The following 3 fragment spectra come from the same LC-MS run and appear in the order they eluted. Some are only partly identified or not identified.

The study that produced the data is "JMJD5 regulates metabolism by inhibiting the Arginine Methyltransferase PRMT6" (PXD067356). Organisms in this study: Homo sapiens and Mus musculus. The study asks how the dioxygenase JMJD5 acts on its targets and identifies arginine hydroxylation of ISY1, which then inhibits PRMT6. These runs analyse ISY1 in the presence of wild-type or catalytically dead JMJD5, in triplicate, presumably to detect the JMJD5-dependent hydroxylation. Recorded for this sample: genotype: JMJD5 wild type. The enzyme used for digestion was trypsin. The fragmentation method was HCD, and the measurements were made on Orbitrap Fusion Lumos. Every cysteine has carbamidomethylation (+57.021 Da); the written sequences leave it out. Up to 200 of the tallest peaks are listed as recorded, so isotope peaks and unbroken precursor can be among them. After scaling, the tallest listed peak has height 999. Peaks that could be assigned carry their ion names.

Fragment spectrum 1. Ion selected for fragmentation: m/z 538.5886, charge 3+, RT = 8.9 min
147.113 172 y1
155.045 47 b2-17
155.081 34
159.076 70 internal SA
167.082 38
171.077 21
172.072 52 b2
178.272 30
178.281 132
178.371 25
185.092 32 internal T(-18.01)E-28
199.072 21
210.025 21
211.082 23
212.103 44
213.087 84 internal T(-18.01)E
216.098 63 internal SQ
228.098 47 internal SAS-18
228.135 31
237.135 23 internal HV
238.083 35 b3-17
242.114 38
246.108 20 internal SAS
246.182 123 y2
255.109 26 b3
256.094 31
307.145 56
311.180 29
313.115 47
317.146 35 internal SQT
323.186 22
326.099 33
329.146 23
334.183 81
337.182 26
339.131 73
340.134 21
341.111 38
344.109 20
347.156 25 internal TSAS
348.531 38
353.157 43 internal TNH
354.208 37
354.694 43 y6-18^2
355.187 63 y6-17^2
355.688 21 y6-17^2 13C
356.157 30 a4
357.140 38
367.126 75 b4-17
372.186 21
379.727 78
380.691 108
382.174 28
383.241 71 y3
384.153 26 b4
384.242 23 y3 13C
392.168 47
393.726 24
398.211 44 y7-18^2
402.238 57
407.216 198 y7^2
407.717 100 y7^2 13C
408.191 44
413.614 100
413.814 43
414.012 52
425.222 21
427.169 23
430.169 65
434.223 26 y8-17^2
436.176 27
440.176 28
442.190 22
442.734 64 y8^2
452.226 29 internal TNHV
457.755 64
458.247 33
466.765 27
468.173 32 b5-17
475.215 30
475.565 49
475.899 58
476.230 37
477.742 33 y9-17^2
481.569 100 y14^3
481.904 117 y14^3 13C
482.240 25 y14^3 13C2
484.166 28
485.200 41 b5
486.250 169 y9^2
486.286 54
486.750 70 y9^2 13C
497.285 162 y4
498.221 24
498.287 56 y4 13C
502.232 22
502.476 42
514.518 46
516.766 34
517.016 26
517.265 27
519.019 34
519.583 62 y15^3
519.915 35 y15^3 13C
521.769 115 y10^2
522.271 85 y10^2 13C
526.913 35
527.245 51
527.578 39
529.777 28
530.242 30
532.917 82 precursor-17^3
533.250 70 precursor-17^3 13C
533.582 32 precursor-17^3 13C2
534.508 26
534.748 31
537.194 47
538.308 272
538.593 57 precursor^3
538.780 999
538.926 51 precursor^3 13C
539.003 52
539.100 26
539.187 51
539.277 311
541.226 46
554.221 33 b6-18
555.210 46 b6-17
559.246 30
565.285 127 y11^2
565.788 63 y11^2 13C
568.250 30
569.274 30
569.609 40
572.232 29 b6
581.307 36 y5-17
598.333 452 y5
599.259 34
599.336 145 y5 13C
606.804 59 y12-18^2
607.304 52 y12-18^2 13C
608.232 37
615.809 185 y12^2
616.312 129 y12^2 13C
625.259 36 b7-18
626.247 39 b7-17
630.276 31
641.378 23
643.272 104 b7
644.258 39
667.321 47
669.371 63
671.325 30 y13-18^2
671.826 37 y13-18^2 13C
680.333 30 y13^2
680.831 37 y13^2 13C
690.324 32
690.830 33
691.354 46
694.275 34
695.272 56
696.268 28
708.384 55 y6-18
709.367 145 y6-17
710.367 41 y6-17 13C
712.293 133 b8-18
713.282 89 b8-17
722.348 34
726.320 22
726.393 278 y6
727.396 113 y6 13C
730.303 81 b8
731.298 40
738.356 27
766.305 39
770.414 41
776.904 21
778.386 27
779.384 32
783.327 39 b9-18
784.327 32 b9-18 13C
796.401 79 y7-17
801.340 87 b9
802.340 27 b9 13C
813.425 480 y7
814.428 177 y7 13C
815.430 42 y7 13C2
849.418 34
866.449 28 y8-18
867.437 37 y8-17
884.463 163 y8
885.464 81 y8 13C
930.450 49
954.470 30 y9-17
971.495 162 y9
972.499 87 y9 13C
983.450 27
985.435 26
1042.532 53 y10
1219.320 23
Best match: GNT(-18.01)ETSASASQTNHVK (65%); alternatively GNTE(-18.01)TSASASQTNHVK (15%); alternatively GNTET(-18.01)SASASQTNHVK (5%)

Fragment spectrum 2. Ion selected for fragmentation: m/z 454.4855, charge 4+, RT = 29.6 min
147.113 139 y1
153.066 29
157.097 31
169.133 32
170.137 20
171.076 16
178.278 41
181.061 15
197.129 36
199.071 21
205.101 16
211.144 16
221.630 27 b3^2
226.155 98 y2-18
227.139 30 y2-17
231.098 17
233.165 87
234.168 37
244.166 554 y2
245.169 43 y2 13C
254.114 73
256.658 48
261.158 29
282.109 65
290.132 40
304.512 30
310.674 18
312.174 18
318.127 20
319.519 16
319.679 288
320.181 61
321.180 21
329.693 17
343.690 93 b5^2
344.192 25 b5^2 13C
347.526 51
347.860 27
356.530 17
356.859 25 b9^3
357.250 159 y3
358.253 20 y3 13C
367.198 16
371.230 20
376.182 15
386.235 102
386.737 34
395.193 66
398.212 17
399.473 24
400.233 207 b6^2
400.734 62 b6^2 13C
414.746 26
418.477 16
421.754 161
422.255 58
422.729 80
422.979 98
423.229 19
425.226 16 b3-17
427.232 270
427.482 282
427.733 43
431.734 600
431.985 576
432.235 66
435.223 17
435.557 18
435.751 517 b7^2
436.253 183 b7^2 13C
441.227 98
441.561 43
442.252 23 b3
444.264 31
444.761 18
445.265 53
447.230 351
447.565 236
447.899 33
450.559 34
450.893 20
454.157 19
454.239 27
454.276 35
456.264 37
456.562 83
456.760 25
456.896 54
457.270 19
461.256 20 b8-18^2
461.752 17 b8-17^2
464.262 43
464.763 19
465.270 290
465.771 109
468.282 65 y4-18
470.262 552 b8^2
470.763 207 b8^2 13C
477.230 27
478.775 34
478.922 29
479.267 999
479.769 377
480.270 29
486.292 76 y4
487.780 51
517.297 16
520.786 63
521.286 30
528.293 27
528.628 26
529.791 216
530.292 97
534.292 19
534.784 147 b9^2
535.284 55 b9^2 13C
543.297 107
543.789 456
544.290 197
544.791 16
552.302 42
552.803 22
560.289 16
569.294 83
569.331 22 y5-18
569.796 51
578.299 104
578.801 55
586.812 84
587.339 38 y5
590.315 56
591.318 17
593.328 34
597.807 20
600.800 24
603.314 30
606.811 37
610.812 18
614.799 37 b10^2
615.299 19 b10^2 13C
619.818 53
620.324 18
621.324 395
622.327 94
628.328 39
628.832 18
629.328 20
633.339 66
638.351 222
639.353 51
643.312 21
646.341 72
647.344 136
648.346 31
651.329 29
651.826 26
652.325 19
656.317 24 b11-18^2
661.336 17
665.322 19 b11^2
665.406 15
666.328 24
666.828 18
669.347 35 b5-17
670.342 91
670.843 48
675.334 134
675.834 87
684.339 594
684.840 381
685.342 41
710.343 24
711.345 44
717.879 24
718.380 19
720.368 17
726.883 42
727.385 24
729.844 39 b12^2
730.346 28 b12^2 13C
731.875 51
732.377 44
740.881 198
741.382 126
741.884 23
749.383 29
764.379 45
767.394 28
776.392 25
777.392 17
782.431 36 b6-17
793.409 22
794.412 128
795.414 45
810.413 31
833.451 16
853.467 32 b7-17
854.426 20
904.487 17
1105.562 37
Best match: ERRPFLAS(-18.01)ECTELPK (45%); alternatively ERRPFLASE(-18.01)CTELPK (40%); alternatively ERRPFLASECT(-18.01)ELPK (5%)

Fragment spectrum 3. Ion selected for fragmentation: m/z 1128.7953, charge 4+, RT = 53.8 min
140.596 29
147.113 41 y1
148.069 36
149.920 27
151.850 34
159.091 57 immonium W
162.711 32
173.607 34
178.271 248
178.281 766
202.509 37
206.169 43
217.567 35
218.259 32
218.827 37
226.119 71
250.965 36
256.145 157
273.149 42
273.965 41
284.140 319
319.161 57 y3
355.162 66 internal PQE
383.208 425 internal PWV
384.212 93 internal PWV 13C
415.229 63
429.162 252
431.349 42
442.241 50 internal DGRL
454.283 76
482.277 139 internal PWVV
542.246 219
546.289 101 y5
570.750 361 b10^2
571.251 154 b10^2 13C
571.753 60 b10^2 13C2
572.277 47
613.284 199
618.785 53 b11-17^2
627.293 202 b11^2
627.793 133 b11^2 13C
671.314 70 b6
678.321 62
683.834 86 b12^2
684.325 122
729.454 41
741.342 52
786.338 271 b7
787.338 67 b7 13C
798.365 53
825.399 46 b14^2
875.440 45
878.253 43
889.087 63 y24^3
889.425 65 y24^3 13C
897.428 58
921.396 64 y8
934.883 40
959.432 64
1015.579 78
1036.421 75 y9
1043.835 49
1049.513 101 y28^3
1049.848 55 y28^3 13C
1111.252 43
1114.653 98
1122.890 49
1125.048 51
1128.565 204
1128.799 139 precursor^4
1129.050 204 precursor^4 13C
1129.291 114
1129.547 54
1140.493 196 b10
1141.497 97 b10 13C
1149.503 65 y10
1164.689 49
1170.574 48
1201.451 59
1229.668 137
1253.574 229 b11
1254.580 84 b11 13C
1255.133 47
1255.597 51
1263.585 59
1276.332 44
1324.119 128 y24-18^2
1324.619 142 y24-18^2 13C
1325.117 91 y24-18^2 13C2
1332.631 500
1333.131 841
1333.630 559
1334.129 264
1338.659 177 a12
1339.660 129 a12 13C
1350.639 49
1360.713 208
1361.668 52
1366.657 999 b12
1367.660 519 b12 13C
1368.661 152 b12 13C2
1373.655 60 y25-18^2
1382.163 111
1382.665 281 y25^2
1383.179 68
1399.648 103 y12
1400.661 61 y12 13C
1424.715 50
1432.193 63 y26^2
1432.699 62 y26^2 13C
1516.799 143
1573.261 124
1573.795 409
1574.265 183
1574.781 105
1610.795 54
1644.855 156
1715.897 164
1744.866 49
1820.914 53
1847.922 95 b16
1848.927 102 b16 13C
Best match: DNDGRLDPQELLPWVVPNN(+0.98)QGIAQEEALHLIDEMDLNGDK (25%); alternatively DNDGRLDPQELLPWVVPN(+0.98)NQGIAQEEALHLIDEMDLNGDK (25%); alternatively DNDGRLDPQELLPWVVPNNQGIAQEEALHLIDEMDLNGDK as its M+1 isotope (20%); alternatively DNDGRLDPQELLPWVVPNNQ(+0.98)GIAQEEALHLIDEMDLNGDK (10%); alternatively other (20%)